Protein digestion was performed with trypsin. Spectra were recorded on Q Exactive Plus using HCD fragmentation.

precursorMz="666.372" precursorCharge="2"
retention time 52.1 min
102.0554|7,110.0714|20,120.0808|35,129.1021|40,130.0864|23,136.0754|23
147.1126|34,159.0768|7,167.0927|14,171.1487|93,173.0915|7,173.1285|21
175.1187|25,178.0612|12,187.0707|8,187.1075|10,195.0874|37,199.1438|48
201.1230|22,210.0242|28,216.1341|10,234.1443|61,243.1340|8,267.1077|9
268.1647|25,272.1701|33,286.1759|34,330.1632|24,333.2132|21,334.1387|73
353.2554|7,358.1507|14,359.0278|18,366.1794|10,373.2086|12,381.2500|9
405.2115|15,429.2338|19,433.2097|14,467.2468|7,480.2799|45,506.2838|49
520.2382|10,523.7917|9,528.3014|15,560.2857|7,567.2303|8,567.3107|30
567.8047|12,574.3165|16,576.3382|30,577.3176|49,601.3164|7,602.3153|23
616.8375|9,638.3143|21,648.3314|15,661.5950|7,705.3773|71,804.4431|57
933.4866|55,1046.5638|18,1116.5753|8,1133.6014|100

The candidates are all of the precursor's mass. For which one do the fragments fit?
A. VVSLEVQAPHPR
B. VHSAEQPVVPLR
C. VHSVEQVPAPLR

Result: A, VVSLEVQAPHPR. Match counts for b and y ions: 16 for A, 2 for B and 2 for C.

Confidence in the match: 0.90
Peak labels: immonium E at 102.0554 | immonium H at 110.0714 | a2 at 171.1487 | internal-SL-CO at 173.1285 | y1 at 175.1187 | internal-VS at 187.1075 | b2 at 199.1438 | internal-SL at 201.1230 | internal-LE at 243.1340 | b3-H2O at 268.1647 | y2 at 272.1701 | b3 at 286.1759 | internal-SLE at 330.1632 | b4-H2O at 381.2500 | internal-VSLE at 429.2338 | y8 2+ at 467.2468 | y4 at 506.2838 | y9 2+ at 523.7917 | b5 at 528.3014 | y5-NH3 at 560.2857 | y10 2+ at 567.3107 | y5 at 577.3176 | y11 2+ at 616.8375 | y6 at 705.3773 | y7 at 804.4431 | y8 at 933.4866 | y9 at 1046.5638 | y10-NH3 at 1116.5753 | y10 at 1133.6014